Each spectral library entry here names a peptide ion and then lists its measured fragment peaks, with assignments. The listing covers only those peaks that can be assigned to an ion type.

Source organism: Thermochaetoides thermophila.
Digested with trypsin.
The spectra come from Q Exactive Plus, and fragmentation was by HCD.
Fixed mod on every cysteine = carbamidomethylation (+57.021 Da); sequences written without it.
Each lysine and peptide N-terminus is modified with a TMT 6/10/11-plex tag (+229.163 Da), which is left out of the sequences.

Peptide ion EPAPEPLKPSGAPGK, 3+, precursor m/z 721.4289
141.102	3	internal-PA-CO
169.097	5	internal-PA
227.102	6	internal-PE
230.170	51	cleaved tag
331.217	25	a1
359.212	75	b1
376.275	13	y1
456.264	6	b2
499.308	6	a3
527.301	21	b3
530.348	44	y3
568.400	8	internal-PLK
600.378	17	y8 2+
658.407	9	y5
660.899	65	b8 2+
705.446	54	y10 2+
715.431	6	parent-H2O 3+
715.760	11	parent-NH3 3+
725.403	4	a5
745.441	8	y6
752.941	4	b10 2+
753.393	24	b5
781.450	4	b11 2+
794.495	9	internal-PEPLK
816.971	13	b12 2+
818.494	38	y12 2+
824.478	6	y7-H2O
842.492	100	y7
854.012	9	y13 2+
902.539	63	y14 2+
963.532	4	b7
1409.884	4	y10
Estimated probability: 99%

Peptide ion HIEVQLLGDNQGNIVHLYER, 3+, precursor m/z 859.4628
101.071	6	imm(Q)
110.071	14	imm(H)
136.075	5	imm(Y)
175.119	17	y1
228.133	6	internal-VQ
230.170	18	cleaved tag
243.108	5	internal-NQ
304.160	8	y2
305.181	11	b3 2+
354.715	20	b4 2+
359.187	14	y5 2+
367.228	23	b1
418.744	100	b5 2+
467.224	31	y3
475.286	27	b6 2+
480.312	19	b2
550.794	5	y9 2+
580.308	35	y4
606.311	6	y10-NH3 2+
609.354	53	b3
617.852	5	b9 2+
680.430	5	a4
700.340	6	y5-NH3
708.423	58	b4
717.366	69	y5
738.905	8	b11 2+
758.903	6	b12-NH3 2+
767.416	5	b12 2+
808.487	7	a5
814.419	5	y14 2+
815.927	6	b13-NH3 2+
816.435	60	y6
824.433	9	b13 2+
836.481	92	b5
853.794	12	parent-NH3 3+
872.468	5	b14-NH3 2+
880.976	6	b14 2+
921.574	7	a6
929.518	19	y7
949.565	58	b6
999.040	6	b16 2+
1043.562	16	y8
1062.648	28	b7
1100.582	60	y9
1119.672	7	b8
1211.615	10	y10-NH3
1228.642	13	y10
1234.696	16	b9
1342.684	14	y11
1348.735	6	b10
1457.706	7	y12
1497.700	9	y13-NH3
1514.730	28	y13
1627.809	7	y14
Estimated probability: 99%

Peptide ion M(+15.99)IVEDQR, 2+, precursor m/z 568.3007
158.092	2	y1-NH3
175.119	8	y1
230.169	5	cleaved tag
285.167	2	y2-H2O
286.150	4	y2-NH3
303.177	69	y2
377.205	2	b1
418.205	2	y3
426.290	3	b2-CH4SO
490.287	1	b2
525.359	4	b3-CH4SO
536.302	100	parent-CH4SO 2+
559.292	1	parent-H2O 2+
589.357	1	b3
646.315	2	y5
654.402	5	b4-CH4SO
718.400	2	b4
759.398	3	y6
769.428	57	b5-CH4SO
833.426	18	b5
897.485	2	b6-CH4SO
Estimated probability: 99%

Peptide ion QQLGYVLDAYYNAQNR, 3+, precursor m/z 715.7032
136.075	57	imm(Y)
175.119	5	y1
185.165	3	internal-VL-CO
213.159	3	internal-VL
229.117	7	internal-LD
230.170	7	cleaved tag
272.135	3	y2-NH3
278.113	2	internal-YN
289.161	5	y2
300.155	4	internal-LDA
328.185	7	internal-VLD
358.227	4	b1
417.219	6	y3
486.286	15	b2
488.256	10	y4
581.362	4	b3-H2O
585.273	5	y5-NH3
599.370	13	b3
602.299	29	y5
656.392	64	b4
748.336	6	y6-NH3
765.362	49	y6
791.460	16	a5
819.455	100	b5
890.529	3	a6
911.401	3	y7-NH3
918.523	45	b6
928.425	35	y7
982.436	2	y8-NH3
999.462	24	y8
1031.609	4	b7
1097.464	3	y9-NH3
1114.489	33	y9
1146.633	11	b8
1217.671	7	b9
1227.573	14	y10
Estimated probability: 99%